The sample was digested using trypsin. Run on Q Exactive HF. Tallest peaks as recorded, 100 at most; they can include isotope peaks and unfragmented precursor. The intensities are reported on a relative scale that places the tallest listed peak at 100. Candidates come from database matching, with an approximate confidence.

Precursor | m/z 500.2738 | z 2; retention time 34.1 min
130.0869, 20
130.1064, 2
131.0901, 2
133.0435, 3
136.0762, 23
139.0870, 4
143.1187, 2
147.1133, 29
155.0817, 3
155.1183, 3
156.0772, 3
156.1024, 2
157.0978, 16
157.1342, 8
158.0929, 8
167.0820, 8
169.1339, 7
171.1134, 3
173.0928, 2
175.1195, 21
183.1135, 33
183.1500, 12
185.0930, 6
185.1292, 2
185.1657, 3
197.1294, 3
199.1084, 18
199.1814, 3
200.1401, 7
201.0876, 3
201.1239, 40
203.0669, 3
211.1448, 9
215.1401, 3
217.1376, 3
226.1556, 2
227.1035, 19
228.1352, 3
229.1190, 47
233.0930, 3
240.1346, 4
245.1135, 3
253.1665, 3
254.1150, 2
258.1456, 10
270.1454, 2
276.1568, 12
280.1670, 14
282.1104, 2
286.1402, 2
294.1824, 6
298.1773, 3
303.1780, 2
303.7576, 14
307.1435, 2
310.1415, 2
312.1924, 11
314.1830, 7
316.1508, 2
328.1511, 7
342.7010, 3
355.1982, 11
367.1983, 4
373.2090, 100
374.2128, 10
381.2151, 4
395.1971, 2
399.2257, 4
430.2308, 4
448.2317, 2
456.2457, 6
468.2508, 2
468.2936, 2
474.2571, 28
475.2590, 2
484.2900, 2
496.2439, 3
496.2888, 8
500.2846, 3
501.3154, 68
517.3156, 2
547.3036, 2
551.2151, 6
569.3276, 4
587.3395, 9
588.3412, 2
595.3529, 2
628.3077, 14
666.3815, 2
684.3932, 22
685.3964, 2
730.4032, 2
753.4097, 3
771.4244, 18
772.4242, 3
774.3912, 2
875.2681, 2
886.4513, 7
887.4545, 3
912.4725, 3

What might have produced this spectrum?
LDSPLTPEK 0.99

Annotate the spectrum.
147.11 y1+ | 276.16 y2+ | 373.21 y3+ | 474.26 y4+ | 587.34 y5+ | 684.39 y6+ | 342.70 y6++ | 771.42 y7+ | 886.45 y8+ | 229.12 b2+ | 316.15 b3+ | 130.09 y1-NH3+ | 258.15 y2-H2O+ | 355.20 y3-H2O+ | 456.25 y4-H2O+ | 569.33 y5-H2O+ | 666.38 y6-H2O+ | 753.41 y7-H2O+ | 395.20 b4-H2O+ | 201.12 a2+ | 157.10 int. SP-CO | 167.08 int. SP-H2O | 171.11 int. TP-CO | 183.15 int. PL-CO | 185.09 int. SP | 197.13 int. LT-H2O | 199.11 int. TP | 203.07 int. DS | 211.14 int. PL | 215.14 int. LT | 227.10 int. PE | 280.17 int. SPL-H2O | 294.18 int. PLT-H2O | 298.18 int. SPL | 310.14 int. TPE-H2O | 312.19 int. PLT | 328.15 int. TPE | 399.23 int. SPLT | 131.09 y1-NH3+ 13C | 374.21 y3+ 13C | 475.26 y4+ 13C | 588.34 y5+ 13C | 685.40 y6+ 13C | 772.42 y7+ 13C | 887.45 y8+ 13C